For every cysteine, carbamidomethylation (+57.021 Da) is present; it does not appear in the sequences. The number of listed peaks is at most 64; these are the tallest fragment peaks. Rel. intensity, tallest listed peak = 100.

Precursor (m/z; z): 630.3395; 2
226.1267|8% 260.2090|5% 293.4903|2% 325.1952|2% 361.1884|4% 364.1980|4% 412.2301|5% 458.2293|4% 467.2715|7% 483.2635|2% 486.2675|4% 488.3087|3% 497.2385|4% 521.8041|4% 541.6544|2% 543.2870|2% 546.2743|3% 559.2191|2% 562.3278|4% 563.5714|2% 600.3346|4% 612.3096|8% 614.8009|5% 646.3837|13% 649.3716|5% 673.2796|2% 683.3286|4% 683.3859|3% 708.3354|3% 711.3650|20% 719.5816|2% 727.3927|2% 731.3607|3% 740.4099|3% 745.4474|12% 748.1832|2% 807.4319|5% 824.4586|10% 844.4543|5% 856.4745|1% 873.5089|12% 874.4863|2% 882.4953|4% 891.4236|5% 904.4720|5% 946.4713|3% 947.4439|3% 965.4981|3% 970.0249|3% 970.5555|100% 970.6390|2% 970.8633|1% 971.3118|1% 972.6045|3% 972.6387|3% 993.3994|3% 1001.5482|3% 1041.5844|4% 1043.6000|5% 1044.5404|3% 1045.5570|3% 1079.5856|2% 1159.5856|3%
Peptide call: M(+15.99)AAPQVSAEVLK
Probability: 0.99
Alternative assignments: none in contention
Modifications: oxidation on M1
Formula: C54H94N14O18S
Calculated monoisotopic mass: 1258.6591 Da
Share of listed intensity explained: 41%
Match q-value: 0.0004
Residues whose order the peaks leave open: M1-A2, S7-A8, E9-K12
Peaks accounted for: 488.3087 y4, 646.3837 y6, 683.3286 b7-H2O, 745.4474 y7, 856.4745 y8-NH3, 873.5089 y8, 970.5555 y9, 1041.5844 y10

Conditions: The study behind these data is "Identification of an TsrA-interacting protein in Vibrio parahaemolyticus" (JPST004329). Sample details: organism: Vibrio parahaemolyticus; strain: RIMD2210633. Proteolysis was carried out with trypsin.